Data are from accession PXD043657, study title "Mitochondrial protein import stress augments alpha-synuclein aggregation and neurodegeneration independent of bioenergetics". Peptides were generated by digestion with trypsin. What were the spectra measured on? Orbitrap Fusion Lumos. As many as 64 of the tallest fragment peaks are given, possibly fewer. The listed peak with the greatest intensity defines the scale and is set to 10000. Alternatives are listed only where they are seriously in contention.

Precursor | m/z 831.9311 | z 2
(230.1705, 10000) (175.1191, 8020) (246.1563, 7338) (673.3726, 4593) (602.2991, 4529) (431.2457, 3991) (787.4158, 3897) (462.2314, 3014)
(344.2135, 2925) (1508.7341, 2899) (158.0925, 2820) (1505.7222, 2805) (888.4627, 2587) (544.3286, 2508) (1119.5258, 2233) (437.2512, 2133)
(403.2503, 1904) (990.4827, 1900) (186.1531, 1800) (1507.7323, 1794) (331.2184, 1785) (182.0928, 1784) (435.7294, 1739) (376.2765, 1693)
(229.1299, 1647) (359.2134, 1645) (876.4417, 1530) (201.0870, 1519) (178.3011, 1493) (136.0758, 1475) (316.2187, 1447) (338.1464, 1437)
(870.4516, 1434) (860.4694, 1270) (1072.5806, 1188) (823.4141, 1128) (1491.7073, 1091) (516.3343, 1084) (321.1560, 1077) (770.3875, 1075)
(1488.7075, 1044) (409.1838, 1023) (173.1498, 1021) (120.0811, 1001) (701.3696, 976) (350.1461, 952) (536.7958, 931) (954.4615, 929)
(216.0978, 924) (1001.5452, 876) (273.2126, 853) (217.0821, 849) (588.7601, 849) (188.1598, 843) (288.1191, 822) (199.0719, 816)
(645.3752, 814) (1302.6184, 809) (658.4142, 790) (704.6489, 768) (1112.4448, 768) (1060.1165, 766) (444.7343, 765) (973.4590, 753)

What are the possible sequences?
{"[+229.1629]-NSLENTLAESEAR": "confident"}

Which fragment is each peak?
{"y1-NH3": 158.0925, "y1": 175.1191, "int. ES-H2O": 199.0719, "int. AE": 201.0870, "int. NT": 216.0978, "int. ES": 217.0821, "y2-NH3": 229.1299, "whole tag": 230.1705, "y2": 246.1563, "int. AES": 288.1191, "a1": 316.2187, "b1": 344.2135, "a2": 403.2503, "b2": 431.2457, "y4": 462.2314, "a3": 516.3343, "b3": 544.3286, "a4": 645.3752, "b4": 673.3726, "b5-NH3": 770.3875, "b5": 787.4158, "precursor-NH3^2+": 823.4141, "a6": 860.4694, "b6-H2O": 870.4516, "y8": 876.4417, "b6": 888.4627, "y9-NH3": 973.4590, "y9": 990.4827, "b7": 1001.5452, "b8": 1072.5806, "y10": 1119.5258, "y12-NH3": 1302.6184}